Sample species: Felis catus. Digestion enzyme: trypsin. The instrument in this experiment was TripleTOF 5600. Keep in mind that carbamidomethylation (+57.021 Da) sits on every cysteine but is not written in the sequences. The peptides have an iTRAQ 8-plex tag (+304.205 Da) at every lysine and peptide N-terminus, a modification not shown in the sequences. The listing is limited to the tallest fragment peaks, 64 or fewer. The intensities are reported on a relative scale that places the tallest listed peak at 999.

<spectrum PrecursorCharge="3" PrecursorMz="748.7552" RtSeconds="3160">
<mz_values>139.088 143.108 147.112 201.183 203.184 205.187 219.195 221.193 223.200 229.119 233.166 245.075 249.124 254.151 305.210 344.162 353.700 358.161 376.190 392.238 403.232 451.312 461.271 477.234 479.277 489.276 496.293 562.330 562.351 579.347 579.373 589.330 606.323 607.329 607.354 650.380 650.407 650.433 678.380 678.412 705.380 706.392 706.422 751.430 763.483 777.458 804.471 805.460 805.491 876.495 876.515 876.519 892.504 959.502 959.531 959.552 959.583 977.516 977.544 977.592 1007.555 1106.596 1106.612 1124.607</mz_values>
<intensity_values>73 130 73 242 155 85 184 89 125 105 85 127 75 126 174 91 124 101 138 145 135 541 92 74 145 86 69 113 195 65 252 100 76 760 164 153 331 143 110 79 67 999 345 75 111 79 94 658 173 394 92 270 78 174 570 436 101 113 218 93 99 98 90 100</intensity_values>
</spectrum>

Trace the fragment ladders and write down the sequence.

Precursor: m/z 748.7552; charge: 3+; neutral mass: 2243.244 Da.

With water plus a proton (19.018) as the starting point, the y ladder from the C-terminus reads:
y1 451.312: +432.294 = K(+304.21)
y2 579.373: +128.061 = Q
y3 650.407: +71.034 = A
y4 763.483: +113.076 = L/I
y6 1007.555: +244.072 = a gap that may be D + E, or M(+15.99) + P (this step gives no order)
What is left from the last y ion to MH+: 1236.70 = a gap that this step does not resolve

Reading the b ions from the N-terminus, with a proton (1.007) as the start:
b1 392.238: +391.231 = S with the terminal +304.21
b2 479.277: +87.039 = S
b3 607.329: +128.052 = Q
b4 706.392: +99.063 = V
b5 805.460: +99.068 = V
b6 876.515: +71.055 = A
b7 977.544: +101.029 = T
b8 1124.607: +147.063 = F

Between the cleavages of b 1124.607 and y 1007.555, by the precursor mass: 113.10 = L/I

The steps fix SSQVVATFL(244.072 Da)LAQK, where a mass stands for residues that they leave open. Each L may be isoleucine.

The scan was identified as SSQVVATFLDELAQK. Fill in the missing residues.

Gap 244.072 -> DE (244.070)
Peptide mass: 2243.262 Da (calculated).

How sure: confident, 99%
Assigned peaks: y_1 = 451.312, y_2 = 579.373, y_3 = 650.407, y_4 = 763.483, y_6 = 1007.555, b_1 = 392.238, b_2 = 479.277, b_3 = 607.329, b_4 = 706.392, b_5 = 805.460, b_6 = 876.515, b_7 = 977.544, b_8 = 1124.607, y_2-NH3 = 562.351, b_2-H2O = 461.271, b_3-H2O = 589.330, b_7-H2O = 959.552, b_8-H2O = 1106.612, int. DE = 245.075, intact tag = 305.210